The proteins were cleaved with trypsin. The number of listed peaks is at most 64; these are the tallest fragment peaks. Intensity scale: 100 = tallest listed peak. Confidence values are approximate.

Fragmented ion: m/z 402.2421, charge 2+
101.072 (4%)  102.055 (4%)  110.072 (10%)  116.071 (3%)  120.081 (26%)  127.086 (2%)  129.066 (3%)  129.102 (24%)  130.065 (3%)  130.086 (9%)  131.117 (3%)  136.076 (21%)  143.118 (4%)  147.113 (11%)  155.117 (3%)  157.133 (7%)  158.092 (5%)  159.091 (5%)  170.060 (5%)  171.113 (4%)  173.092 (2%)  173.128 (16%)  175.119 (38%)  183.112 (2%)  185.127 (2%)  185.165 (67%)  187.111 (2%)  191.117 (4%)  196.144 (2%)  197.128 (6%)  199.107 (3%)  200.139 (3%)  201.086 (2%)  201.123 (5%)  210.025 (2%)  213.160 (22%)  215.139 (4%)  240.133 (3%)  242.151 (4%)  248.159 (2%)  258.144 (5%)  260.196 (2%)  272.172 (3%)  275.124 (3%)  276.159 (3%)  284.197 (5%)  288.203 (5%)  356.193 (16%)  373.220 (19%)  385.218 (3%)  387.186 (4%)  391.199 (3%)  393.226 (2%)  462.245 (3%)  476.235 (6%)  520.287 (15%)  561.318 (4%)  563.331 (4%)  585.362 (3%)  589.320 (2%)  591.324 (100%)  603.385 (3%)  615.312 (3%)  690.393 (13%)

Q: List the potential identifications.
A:
1. LVAFPTR (prob. 0.98)

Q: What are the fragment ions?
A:
  120.081 imm(F)
  143.118 int VA-CO
  158.092 y1-NH3
  171.113 int VA
  175.119 y1
  185.165 a2
  199.107 int PT
  213.160 b2
  284.197 b3
  356.193 y3-NH3
  373.220 y3
  520.287 y4
  591.324 y5
  690.393 y6

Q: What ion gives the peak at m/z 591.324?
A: The ion y5 accounts for m/z 591.324: the last 5 residues (AFPTR), charge 1+.

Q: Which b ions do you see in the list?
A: b2 and b3.

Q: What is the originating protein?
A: Guided entry of tail-anchored proteins factor 1 (Get1, Q8K0D7), residues 142 to 148.